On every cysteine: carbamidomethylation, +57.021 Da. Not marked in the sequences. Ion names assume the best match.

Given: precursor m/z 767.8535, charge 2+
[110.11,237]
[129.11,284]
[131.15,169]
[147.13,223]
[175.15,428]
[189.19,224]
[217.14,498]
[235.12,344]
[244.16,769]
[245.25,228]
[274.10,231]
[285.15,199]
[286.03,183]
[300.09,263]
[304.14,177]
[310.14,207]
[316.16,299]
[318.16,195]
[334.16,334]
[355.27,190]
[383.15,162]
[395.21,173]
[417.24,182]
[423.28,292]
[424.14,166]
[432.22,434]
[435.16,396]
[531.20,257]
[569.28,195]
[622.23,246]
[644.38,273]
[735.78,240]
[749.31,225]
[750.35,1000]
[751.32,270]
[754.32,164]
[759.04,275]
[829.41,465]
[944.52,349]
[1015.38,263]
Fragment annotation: 175.15 (y1) | 304.14 (y2) | 432.22 (y3) | 531.20 (y4) | 644.38 (y5) | 829.41 (y7) | 944.52 (y8) | 1015.38 (y9) | 217.14 (b2) | 318.16 (b3) | 300.09 (b3-H2O) | 189.19 (a2) | 759.04 (prec-H2O++)
ID: TDTSDADGQIVQER
How sure: almost certain
Formula: C60H99N19O28
Precursor error: +1.1 ppm
Share of listed intensity explained: 35%
Bonds covered: 10 of 13
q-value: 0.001

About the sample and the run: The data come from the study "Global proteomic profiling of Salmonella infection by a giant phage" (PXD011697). Sample origin: Salmonella phage SPN3US. Conditions of this sample: material: cells; medium: M9CA medium with glucose. Proteolysis was carried out with trypsin. Analysis was carried out on Orbitrap Fusion Lumos. Fragment masses are of low resolution, good to about 0.5 m/z.